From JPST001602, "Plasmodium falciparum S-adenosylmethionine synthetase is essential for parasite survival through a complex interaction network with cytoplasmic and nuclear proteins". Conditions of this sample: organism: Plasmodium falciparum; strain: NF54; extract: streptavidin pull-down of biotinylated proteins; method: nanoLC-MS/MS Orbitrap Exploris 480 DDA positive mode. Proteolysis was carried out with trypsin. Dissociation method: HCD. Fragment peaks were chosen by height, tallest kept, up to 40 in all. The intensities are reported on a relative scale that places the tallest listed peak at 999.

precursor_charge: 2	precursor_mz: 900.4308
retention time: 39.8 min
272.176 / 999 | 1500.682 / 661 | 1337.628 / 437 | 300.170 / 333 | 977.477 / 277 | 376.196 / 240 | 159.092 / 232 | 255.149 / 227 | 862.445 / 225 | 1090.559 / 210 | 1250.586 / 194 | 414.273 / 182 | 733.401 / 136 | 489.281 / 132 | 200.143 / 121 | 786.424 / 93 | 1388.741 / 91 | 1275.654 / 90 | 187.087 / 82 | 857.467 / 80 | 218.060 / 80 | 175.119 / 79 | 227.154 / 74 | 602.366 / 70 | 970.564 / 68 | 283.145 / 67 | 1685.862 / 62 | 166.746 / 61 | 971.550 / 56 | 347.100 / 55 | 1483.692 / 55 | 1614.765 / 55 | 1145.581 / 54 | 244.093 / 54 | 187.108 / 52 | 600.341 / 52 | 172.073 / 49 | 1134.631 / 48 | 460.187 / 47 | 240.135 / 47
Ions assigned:
  175.12 y1+
  376.20 y3+
  489.28 y4+
  602.37 y5+
  733.40 y6+
  862.45 y7+
  977.48 y8+
  1090.56 y9+
  1250.59 y10+
  1337.63 y11+
  1500.68 y12+
  300.17 b2+
  272.18 a2+
  159.09 imm(W)
Likeliest peptide: WIYSC[+57.0215]LDEMLISNR (confidence 99%)
Modified residues: carbamidomethylation on C5; Mass error: +4.9 ppm; Intensity explained: 68%; Measured neutral mass: 1798.847 Da; Order not shown by the fragments: W1-I2, S12-N13